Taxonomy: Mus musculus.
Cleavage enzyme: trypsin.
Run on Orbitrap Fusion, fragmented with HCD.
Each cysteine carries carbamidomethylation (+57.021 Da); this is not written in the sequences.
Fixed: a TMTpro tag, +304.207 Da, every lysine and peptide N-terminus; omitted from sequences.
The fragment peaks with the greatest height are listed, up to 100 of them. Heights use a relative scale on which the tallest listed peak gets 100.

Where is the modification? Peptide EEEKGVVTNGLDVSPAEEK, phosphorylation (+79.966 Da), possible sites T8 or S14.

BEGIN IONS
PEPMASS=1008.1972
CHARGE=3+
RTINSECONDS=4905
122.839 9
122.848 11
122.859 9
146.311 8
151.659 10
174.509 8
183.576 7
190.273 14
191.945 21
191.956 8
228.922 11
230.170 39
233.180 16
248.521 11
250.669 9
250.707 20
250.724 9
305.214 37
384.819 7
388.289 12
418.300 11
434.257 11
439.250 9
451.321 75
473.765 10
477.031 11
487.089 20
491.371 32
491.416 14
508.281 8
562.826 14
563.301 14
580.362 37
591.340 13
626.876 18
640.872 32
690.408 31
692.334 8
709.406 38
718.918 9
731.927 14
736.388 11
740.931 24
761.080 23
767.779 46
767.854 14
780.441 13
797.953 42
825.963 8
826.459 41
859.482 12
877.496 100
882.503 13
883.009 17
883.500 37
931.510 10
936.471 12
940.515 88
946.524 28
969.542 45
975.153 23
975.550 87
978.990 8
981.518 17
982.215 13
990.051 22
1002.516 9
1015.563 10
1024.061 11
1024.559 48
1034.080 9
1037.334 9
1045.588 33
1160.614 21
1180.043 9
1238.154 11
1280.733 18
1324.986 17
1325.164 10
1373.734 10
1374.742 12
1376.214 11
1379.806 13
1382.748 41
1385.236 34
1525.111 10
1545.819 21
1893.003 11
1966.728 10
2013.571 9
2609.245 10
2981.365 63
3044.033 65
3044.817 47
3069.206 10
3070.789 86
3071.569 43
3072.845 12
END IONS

The peptide is EEEKGVVTNGLDVS(ph)PAEEK; the site is S14. b9++ at 797.953, b10++ at 826.459 and b12++ at 940.515 can be explained by S14 but not by T8.

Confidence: confident
Annotated peaks: 451.32 = y1; 580.36 = y2; 709.41 = y3; 780.44 = y4; 877.50 = y5; 439.25 = y5++; 434.26 = b1; 563.30 = b2; 562.83 = b4++; 591.34 = b5++; 1280.73 = b6; 640.87 = b6++; 1379.81 = b7; 690.41 = b7++; 740.93 = b8++; 797.95 = b9++; 826.46 = b10++; 883.01 = b11++; 940.52 = b12++; 990.05 = b13++; 859.48 = y5-H2O; 946.52 = y6-H3PO4; 473.77 = y6-H3PO4++; 1045.59 = y7-H3PO4; 1160.61 = y8-H3PO4; 1545.82 = y12-H3PO4; 731.93 = b8-H2O++; 931.51 = b12-H2O++; 1024.56 = b14-H3PO4++; 975.55 = precursor-H3PO4+++; 1002.52 = precursor-NH3+++; 305.21 = whole tag